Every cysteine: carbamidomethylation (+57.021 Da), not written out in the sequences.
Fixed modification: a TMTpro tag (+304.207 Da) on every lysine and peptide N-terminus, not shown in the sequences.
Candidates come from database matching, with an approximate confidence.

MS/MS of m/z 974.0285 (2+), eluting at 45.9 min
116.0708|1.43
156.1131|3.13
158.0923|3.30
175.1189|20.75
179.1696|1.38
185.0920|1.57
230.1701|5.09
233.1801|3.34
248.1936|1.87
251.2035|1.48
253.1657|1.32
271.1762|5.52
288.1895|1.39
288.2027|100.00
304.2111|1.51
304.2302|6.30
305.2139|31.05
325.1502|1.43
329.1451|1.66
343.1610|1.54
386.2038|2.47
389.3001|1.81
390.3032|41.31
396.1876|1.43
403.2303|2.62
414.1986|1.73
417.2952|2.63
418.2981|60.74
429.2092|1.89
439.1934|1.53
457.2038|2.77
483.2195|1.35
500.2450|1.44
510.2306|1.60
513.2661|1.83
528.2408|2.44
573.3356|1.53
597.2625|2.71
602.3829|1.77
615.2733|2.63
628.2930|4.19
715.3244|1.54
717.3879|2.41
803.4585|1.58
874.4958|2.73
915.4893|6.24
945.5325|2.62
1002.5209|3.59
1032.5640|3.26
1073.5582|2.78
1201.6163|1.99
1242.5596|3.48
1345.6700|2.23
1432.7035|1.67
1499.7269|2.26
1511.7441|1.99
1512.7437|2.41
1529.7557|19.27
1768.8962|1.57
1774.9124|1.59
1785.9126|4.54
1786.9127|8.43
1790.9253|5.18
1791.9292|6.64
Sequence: LPSGSGAASPTGSAVDIR, probability 99%
Modified residues: only the fixed ones | Theoretical neutral mass: 1946.0394 Da | Precursor mass error: +1.6 ppm | Cleavages seen: 13 of 17 | Precursor neutral mass: 1946.042 Da | Stretches of unproven order: G4-S5, P10-T11, G12-S13, A14-V15
Interpreted peaks: 158.0923 -> y1-NH3 | 175.1189 -> y1 | 185.0920 -> int(PS) | 271.1762 -> y2-NH3 | 288.2027 -> y2 | 305.2139 -> intact tag | 329.1451 -> int(PSGS) | 343.1610 -> int(SPTG) | 386.2038 -> y3-NH3 | 390.3032 -> a1 | 403.2303 -> y3 | 414.1986 -> int(PTGSA) | 418.2981 -> b1 | 457.2038 -> int(PSGSGA) | 513.2661 -> int(PTGSAV) | 573.3356 -> y5 | 602.3829 -> b3 | 717.3879 -> y7 | 803.4585 -> b6 | 874.4958 -> b7 | 915.4893 -> y9 | 945.5325 -> b8 | 1002.5209 -> y10 | 1032.5640 -> b9 | 1073.5582 -> y11 | 1201.6163 -> y13 | 1345.6700 -> y15 | 1432.7035 -> y16 | 1511.7441 -> y17-H2O | 1512.7437 -> y17-H2O isotope | 1529.7557 -> y17

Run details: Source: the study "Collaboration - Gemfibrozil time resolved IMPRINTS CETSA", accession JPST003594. Species of origin: Homo sapiens. The protease here was trypsin. Instrument: Q Exactive (fragmentation by HCD).